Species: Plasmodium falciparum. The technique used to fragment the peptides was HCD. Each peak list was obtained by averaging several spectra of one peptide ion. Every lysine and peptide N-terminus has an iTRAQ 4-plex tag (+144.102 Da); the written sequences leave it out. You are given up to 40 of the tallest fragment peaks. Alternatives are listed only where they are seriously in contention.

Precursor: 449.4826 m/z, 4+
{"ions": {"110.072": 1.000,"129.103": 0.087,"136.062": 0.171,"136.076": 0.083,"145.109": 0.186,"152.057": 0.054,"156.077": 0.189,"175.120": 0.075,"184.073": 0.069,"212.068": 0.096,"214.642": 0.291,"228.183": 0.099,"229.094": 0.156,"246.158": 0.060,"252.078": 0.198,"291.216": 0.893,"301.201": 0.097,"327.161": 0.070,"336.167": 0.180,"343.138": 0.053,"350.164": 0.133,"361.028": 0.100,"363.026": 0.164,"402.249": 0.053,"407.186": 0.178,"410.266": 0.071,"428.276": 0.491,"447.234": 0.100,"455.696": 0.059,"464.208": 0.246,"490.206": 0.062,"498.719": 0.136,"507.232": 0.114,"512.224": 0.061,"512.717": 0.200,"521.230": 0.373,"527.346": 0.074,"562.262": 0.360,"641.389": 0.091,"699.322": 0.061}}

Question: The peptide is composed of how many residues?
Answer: Peptide length = 13 residues.

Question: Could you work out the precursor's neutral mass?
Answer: Subtract 1.00728 from the m/z and multiply the result by 4: 1793.901 Da.

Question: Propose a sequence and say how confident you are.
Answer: TSNDHNNNINVHK (very high)

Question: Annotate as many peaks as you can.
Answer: 110.072 [immonium H] | 145.109 [whole tag] | 214.642 [y2++] | 229.094 [NN internal] | 246.158 [b1+] | 291.216 [y1+] | 343.138 [NNN internal] | 350.164 [b5++] | 407.186 [b6++] | 410.266 [y2-H2O+] | 428.276 [y2+] | 447.234 [b3+] | 455.696 [b7-NH3++] | 464.208 [b7++] | 512.224 [b8-H2O++] | 512.717 [b8-NH3++] | 521.230 [b8++] | 527.346 [y3+] | 562.262 [b4+] | 641.389 [y4+] | 699.322 [b5+]

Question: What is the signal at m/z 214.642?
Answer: The identity of the m/z 214.642 peak is y2++: the last 2 residues (HK), charge 2+.

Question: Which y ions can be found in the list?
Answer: y1, y2, y3 and y4.

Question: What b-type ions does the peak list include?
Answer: b1, b3, b4, b5, b6, b7 and b8.